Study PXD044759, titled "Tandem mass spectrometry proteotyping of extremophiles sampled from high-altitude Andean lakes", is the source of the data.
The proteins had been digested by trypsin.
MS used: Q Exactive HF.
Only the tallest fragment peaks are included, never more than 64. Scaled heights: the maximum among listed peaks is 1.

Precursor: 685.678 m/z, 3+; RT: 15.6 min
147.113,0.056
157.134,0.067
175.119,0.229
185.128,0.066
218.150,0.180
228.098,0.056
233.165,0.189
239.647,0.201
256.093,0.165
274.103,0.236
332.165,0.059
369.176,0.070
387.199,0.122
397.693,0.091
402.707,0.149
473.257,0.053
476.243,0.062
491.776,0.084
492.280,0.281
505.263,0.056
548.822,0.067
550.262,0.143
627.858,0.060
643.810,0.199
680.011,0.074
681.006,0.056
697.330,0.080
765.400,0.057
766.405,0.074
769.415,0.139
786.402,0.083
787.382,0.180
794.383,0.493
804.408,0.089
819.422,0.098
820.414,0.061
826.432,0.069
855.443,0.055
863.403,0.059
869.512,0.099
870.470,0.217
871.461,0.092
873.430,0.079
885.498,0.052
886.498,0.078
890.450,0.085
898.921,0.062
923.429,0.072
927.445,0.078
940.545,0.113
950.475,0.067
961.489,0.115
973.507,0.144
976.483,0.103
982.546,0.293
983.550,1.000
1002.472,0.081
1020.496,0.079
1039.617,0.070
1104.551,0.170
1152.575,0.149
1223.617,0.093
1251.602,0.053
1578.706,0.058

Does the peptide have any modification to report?
No reportable modification.

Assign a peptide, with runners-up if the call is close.
LAALREDGFMFPNDFRR [0.99]

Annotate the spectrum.
y1 175.12 | y3^2 239.65 | y6 804.41 | y6^2 402.71 | y7^2 476.24 | y10^2 643.81 | b2 185.13 | b7 769.42 | b8 826.43 | b9 973.51 | b10 1104.55 | b11 1251.60 | y6-H2O 786.40 | y6-NH3 787.38 | y15-NH3^2 927.45 | a2 157.13 | a11 1223.62 | precursor-NH3^3 680.01

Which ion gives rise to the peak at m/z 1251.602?
m/z 1251.602 is assigned as b11, that is, the first 11 residues (LAALREDGFMF), charge 1+.

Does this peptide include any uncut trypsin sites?
After R5 and R16; 2 in total.

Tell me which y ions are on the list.
y1, y3, y6, y7 and y10.